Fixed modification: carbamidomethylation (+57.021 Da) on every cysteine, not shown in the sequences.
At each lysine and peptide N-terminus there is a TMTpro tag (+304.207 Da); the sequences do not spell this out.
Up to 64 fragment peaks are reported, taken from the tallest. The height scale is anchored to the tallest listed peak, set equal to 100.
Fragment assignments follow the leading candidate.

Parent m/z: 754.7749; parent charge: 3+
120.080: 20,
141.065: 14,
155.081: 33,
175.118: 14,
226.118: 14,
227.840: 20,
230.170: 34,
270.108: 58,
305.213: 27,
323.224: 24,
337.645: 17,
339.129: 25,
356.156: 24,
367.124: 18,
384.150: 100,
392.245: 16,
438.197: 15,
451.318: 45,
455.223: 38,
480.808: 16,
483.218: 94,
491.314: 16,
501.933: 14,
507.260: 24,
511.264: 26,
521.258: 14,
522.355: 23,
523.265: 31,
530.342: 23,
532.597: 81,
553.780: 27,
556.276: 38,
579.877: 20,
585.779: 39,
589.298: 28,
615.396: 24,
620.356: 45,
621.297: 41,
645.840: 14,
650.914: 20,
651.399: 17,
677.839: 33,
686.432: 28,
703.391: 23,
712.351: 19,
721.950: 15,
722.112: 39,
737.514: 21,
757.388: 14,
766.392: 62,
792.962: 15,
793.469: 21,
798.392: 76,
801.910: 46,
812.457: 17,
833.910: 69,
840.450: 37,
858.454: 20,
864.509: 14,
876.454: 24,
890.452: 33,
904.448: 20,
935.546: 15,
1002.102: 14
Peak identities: 620.356 [b6-17(2+)], 451.318 [y1], 722.112 [precursor-98(3+)], 686.432 [b9-98(2+)], 305.213 [tag ion], 615.396 [b7-98(2+)], 530.342 [b5-98(2+)], 522.355 [y2], 793.469 [y5], 737.514 [b1], 579.877 [b6-98(2+)], 650.914 [b8-98(2+)], 651.399 [y3], 480.808 [b4-98(2+)], 721.950 [b10-98(2+)], 935.546 [y7], 864.509 [y6]
Call: KPGS(ph)VVAAAAAEAK 0.99
Molecular formula: C79[13C]21H172N19[15N]6O30P; Precursor mass error: +2.8 ppm; Explained intensity: 22%; Bond coverage: 7 of 13; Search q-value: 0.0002; Source protein: Methyl-CpG-binding protein 2 (MECP2, P51608); Protein positions: 271-284; Taxon: Homo sapiens; Measured neutral mass: 2261.303 Da; Order not fixed by the main ion series: P2-A7

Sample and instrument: Sample organism: Homo sapiens. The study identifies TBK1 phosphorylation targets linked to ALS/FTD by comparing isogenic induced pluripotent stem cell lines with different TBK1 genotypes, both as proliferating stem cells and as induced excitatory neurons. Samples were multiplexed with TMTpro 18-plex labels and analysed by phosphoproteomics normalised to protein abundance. The digesting enzyme was trypsin. Fragmented using HCD.